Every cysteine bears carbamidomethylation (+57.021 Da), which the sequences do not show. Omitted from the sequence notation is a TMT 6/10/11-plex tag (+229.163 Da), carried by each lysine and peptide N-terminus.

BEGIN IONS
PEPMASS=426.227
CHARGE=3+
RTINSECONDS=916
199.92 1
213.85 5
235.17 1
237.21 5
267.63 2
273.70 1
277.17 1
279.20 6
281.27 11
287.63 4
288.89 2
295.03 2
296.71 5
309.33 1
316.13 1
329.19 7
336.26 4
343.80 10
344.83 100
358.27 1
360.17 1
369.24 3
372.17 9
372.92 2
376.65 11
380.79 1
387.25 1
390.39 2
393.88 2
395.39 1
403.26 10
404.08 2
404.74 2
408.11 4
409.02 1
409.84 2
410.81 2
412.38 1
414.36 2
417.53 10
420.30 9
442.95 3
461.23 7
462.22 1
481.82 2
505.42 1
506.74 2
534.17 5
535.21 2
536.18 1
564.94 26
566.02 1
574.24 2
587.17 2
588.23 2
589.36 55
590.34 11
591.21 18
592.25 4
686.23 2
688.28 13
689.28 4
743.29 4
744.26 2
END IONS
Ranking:
  VPYPGMNNR (prob. 99%)
Modifications: only the fixed ones; Molecular formula: C53[13C]4H90N15[15N]O15S; Calculated mass: 1275.6597 Da; Matched intensity: 64%; Bond coverage: 5 of 8; Species: Homo sapiens; Stretches of unproven order: P2-Y3, N7-R9
What each peak is:
403.26 → y3 +NNR
534.17 → y4 +M
591.21 → y5 +G
688.28 → y6 +P
344.83 → y6++
329.19 → b1 +V
589.36 → b3 +PY
343.80 → b4++ +P
743.29 → b5 +G
372.17 → b5++
574.24 → y5-NH3
420.30 → p-H2O+++
404.08 → y3 isotope
535.21 → y4 isotope
590.34 → b3 isotope
592.25 → y5 isotope
689.28 → y6 isotope
744.26 → b5 isotope

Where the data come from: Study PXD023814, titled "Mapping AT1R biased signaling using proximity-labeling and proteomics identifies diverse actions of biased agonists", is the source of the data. In terms of species, the sample is from Homo sapiens. Sample details: material: cells (streptavidin-enriched proximity-labeled proteins); genotype: doxycycline-inducible AT1R-APEX overexpression; extract: biotin-streptavidin enrichment; method: TMT multiplexed labeling, Orbitrap. The digestion used trypsin. How were the ions fragmented? By CID. Fragments were measured at unit resolution, so match them within 0.5 m/z.